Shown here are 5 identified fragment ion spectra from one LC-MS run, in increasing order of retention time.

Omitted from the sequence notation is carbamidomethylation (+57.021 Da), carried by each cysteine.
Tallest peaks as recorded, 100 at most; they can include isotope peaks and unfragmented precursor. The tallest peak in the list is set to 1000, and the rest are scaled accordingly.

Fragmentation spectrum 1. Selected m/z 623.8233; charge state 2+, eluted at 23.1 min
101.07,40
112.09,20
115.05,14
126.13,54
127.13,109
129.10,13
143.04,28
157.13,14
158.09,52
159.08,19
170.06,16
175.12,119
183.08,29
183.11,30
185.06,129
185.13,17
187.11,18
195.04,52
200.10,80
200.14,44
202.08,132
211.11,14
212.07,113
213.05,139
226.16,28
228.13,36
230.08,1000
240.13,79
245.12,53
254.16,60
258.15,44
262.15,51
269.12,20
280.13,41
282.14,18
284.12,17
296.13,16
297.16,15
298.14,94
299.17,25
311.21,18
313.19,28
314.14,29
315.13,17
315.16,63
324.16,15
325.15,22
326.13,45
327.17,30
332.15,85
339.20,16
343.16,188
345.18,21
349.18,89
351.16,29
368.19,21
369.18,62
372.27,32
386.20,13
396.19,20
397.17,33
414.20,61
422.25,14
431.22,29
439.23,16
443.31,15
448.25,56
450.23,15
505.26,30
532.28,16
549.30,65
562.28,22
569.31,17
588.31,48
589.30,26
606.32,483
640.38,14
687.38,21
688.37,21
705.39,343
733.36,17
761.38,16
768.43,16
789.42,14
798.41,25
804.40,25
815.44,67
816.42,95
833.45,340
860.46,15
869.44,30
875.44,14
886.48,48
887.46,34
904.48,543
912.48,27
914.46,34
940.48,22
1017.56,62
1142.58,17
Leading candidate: DNIAQVGTVSSR
Confidence in the match: 0.99
Runners-up: none
Mods: none
Formula: C50H87N17O20
Bonds covered: 10 of 11
Protein's organism: Actinosynnema pretiosum
Residues the ladder does not order: D1-N2
Fragment matches: 175.12: y_1; 262.15: y_2; 349.18: y_3; 448.25: y_4; 549.30: y_5; 606.32: y_6; 705.39: y_7; 833.45: y_8; 904.48: y_9; 1017.56: y_10; 230.08: b_2; 343.16: b_3; 414.20: b_4; 158.09: y_1-NH3; 245.12: y_2-NH3; 332.15: y_3-NH3; 431.22: y_4-NH3; 588.31: y_6-H2O; 589.30: y_6-NH3; 687.38: y_7-H2O; 815.44: y_8-H2O; 816.42: y_8-NH3; 887.46: y_9-NH3; 212.07: b_2-H2O; 213.05: b_2-NH3; 325.15: b_3-H2O; 326.13: b_3-NH3; 396.19: b_4-H2O; 397.17: b_4-NH3; 202.08: a_2; 315.16: a_3; 386.20: a_4; 157.13: IA-CO internal; 159.08: GT internal; 185.13: IA internal; 187.11: VS internal; 200.10: AQ internal; 200.14: NI-CO internal; 228.13: NI internal; 240.13: VGT-H2O internal; 258.15: VGT internal; 299.17: NIA internal; 313.19: IAQ internal; 345.18: GTVS internal; 101.07: imm. Q; 112.09: imm. R-NH3

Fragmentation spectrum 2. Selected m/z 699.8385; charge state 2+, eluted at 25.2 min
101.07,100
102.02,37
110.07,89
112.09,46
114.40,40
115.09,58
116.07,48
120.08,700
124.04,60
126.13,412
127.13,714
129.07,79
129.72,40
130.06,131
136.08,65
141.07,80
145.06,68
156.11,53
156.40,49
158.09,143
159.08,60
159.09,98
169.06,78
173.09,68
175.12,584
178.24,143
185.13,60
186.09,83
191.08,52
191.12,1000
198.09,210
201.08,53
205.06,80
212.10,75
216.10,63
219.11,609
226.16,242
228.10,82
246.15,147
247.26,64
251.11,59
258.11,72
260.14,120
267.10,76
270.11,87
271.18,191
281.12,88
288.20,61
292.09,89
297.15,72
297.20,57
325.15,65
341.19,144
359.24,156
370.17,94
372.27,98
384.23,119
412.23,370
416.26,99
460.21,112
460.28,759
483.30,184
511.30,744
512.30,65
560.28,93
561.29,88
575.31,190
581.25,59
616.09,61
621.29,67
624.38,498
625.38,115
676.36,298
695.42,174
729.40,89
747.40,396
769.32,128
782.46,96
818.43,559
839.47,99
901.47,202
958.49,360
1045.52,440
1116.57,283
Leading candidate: AFASGM(+15.99)AATDTALR
Confidence in the match: 0.99
Runners-up: none
Mods: oxidation on M6
Formula: C58H95N17O21S
Bonds covered: 9 of 13
Protein's organism: Actinosynnema pretiosum
Residues the ladder does not order: A1-F2, A3-M6
Fragment matches: 175.12: y_1; 288.20: y_2; 359.24: y_3; 460.28: y_4; 575.31: y_5; 676.36: y_6; 747.40: y_7; 818.43: y_8; 219.11: b_2; 158.09: y_1-NH3; 271.18: y_2-NH3; 901.47: y_9-CH4SO; 958.49: y_10-CH4SO; 1045.52: y_11-CH4SO; 191.12: a_2; 198.09: ASG-H2O internal; 216.10: ASG internal; 292.09: SGM(+15.99) internal; 112.09: imm. R-NH3; 120.08: imm. F

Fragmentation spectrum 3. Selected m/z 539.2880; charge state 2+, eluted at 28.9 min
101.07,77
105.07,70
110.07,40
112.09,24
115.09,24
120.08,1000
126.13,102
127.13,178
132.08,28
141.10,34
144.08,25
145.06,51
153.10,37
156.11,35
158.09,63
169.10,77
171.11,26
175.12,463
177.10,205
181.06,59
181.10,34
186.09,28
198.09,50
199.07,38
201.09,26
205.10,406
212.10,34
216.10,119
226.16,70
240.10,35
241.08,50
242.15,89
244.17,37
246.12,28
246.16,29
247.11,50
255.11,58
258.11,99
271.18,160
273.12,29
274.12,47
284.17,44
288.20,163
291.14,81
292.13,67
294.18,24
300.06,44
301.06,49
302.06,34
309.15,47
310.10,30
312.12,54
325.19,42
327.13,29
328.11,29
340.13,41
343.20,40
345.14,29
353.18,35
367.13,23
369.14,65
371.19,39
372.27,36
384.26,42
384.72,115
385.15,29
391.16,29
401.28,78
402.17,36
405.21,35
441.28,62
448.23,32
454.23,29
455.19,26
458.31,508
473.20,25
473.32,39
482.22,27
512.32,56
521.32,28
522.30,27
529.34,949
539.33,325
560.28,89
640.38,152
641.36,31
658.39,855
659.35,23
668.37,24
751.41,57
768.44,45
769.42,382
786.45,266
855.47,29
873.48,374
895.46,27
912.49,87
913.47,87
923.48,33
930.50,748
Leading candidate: FGSQEAGLLR
Confidence in the match: 0.99
Runners-up: none
Mods: none
Formula: C47H76N14O15
Bonds covered: 9 of 9
Protein's organism: Actinosynnema pretiosum
Residues the ladder does not order: none
Fragment matches: 175.12: y_1; 288.20: y_2; 401.28: y_3; 458.31: y_4; 529.34: y_5; 658.39: y_6; 786.45: y_7; 873.48: y_8; 930.50: y_9; 205.10: b_2; 292.13: b_3; 158.09: y_1-NH3; 271.18: y_2-NH3; 384.26: y_3-NH3; 441.28: y_4-NH3; 512.32: y_5-NH3; 640.38: y_6-H2O; 641.36: y_6-NH3; 768.44: y_7-H2O; 769.42: y_7-NH3; 384.72: y_7-H2O^2; 855.47: y_8-H2O; 912.49: y_9-H2O; 913.47: y_9-NH3; 274.12: b_3-H2O; 177.10: a_2; 145.06: GS internal; 171.11: GL internal; 198.09: SQ-H2O internal; 201.09: EA internal; 216.10: SQ internal; 240.10: QE-H2O internal; 242.15: AGL internal; 255.11: GSQ-H2O internal; 258.11: QE internal; 273.12: GSQ internal; 327.13: SQE-H2O internal; 345.14: SQE internal; 371.19: EAGL internal; 101.07: imm. Q; 112.09: imm. R-NH3; 120.08: imm. F

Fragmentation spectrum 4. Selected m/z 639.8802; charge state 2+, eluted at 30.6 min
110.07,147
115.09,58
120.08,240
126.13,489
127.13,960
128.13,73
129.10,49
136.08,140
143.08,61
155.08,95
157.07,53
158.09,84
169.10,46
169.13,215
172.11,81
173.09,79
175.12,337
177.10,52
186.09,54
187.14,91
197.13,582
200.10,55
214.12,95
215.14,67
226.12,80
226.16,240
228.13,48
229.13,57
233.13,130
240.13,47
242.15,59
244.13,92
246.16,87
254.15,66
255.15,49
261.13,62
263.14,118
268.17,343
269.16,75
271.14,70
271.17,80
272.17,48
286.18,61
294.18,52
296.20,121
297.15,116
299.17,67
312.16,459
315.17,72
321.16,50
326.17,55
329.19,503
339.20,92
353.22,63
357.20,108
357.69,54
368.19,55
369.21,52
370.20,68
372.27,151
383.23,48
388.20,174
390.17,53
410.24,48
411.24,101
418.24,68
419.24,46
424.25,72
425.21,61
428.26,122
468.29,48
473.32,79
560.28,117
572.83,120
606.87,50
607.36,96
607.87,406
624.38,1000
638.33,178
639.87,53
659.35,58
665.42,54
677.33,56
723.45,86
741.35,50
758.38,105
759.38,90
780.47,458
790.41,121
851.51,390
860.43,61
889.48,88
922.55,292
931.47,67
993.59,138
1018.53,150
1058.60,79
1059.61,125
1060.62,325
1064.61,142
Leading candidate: LTAAAAGVPVVPGR
Confidence in the match: 0.99
Runners-up: none
Mods: none
Formula: C57H99N17O16
Bonds covered: 10 of 13
Protein's organism: Actinosynnema pretiosum
Residues the ladder does not order: L1-T2, P9-V10, P12-G13
Fragment matches: 175.12: y_1; 329.19: y_3; 624.38: y_6; 723.45: y_7; 780.47: y_8; 922.55: y_10; 993.59: y_11; 1064.61: y_12; 215.14: b_2; 286.18: b_3; 428.26: b_5; 851.51: b_10; 158.09: y_1-NH3; 312.16: y_3-NH3; 607.36: y_6-NH3; 197.13: b_2-H2O; 268.17: b_3-H2O; 339.20: b_4-H2O; 410.24: b_5-H2O; 187.14: a_2; 200.10: AAG internal; 214.12: AAA internal; 226.12: TAA-H2O internal; 228.13: AGV internal; 244.13: TAA internal; 254.15: GVP internal; 271.14: AAAG internal; 296.20: VPV internal; 299.17: AAGV internal; 315.17: TAAA internal; 353.22: GVPV internal

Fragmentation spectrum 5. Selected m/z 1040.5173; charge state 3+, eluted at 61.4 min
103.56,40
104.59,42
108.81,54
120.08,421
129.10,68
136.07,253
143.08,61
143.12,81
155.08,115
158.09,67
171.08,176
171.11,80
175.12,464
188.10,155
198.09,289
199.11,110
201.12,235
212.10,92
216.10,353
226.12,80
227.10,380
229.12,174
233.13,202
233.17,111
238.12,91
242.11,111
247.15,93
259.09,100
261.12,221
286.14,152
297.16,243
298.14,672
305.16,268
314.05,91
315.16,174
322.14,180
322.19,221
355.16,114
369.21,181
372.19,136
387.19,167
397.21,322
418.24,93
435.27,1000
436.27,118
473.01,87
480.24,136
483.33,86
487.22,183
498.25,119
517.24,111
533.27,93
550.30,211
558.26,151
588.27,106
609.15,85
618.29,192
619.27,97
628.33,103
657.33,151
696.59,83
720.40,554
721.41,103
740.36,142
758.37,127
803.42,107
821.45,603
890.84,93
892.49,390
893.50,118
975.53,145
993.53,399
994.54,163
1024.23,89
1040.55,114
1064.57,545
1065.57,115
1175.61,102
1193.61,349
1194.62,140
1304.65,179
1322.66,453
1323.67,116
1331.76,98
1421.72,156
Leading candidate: NTVGYTPYPEAVTSAFVEEATATGIDIFR
Confidence in the match: 0.90
Runners-up: none
Mods: none
Formula: C141H211N33O47
Bonds covered: 15 of 28
Protein's organism: Actinosynnema pretiosum
Residues the ladder does not order: N1-T2, Y5-F16, G24-I25
Fragment matches: 175.12: y_1; 322.19: y_2; 435.27: y_3; 550.30: y_4; 720.40: y_6; 821.45: y_7; 892.49: y_8; 993.53: y_9; 1064.57: y_10; 1193.61: y_11; 1322.66: y_12; 1421.72: y_13; 216.10: b_2; 315.16: b_3; 372.19: b_4; 158.09: y_1-NH3; 305.16: y_2-NH3; 418.24: y_3-NH3; 533.27: y_4-NH3; 975.53: y_9-H2O; 1175.61: y_11-H2O; 1304.65: y_12-H2O; 198.09: b_2-H2O; 297.16: b_3-H2O; 298.14: b_3-NH3; 355.16: b_4-NH3; 517.24: b_5-H2O; 618.29: b_6-H2O; 619.27: b_6-NH3; 188.10: a_2; 143.12: AV-CO internal; 171.11: AV internal; 199.11: TP internal; 201.12: TV internal; 227.10: PE internal; 229.12: VE internal; 233.13: PY-CO internal; 259.09: EE internal; 261.12: PY internal; 322.14: GYT internal; 387.19: TGID internal; 397.21: PEAV internal; 487.22: PYPE internal; 558.26: PYPEA internal; 120.08: imm. F; 136.07: imm. Y; 436.27: y_3 isotope; 994.54: y_9 isotope; 1065.57: y_10 isotope; 1194.62: y_11 isotope; 1323.67: y_12 isotope

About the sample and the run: The sample was taken from Actinosynnema pretiosum. Experimental condition: strain: ATCC 31280; material: mycelium cell lysate; genotype: wild type; extract: photoaffinity probe pull-down, streptavidin enrichment; tmt mix: dead-YNE control probe (126) and QG-YNE AP-3 probe (127). The peptides result from digestion with trypsin. The peptide ions were fragmented by HCD; the mass spectrometer was Orbitrap Fusion Lumos.